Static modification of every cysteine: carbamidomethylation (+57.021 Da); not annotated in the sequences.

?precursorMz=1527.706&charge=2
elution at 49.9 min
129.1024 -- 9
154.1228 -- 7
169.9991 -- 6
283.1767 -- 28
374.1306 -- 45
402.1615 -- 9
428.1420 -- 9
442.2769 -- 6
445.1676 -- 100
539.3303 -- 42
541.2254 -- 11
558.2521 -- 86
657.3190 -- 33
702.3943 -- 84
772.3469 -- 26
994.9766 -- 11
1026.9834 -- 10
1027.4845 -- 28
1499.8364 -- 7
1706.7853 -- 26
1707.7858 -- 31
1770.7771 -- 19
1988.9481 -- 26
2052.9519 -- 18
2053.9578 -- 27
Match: (carb)-SGDAAIVDMVPGKPM(ox)CVESFSDYPPLGR
ID confidence: 40%
Also possible: nothing close
Interpreted peaks: y4 442.2769; y5 539.3303; y6 702.3943; y15 1770.7771; y18 2052.9519; y18++ 1026.9834; b4 374.1306; b5 445.1676; b6 558.2521; b7 657.3190; b8 772.3469; y15-CH4SO 1706.7853; y18-CH4SO 1988.9481; y18-CH4SO++ 994.9766; internal PGK 283.1767; y15-CH4SO iso1 1707.7858; y18 iso1 2053.9578

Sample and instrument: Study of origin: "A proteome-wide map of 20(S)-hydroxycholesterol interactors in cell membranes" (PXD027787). The sample originates from Mus musculus. Sample conditions: strain: NIH3T3; material: cell lysate; extract: biotinylated 20(S)-hydroxycholesterol probe pulldown. Protease for the digest: trypsin. Fragmentation type: HCD.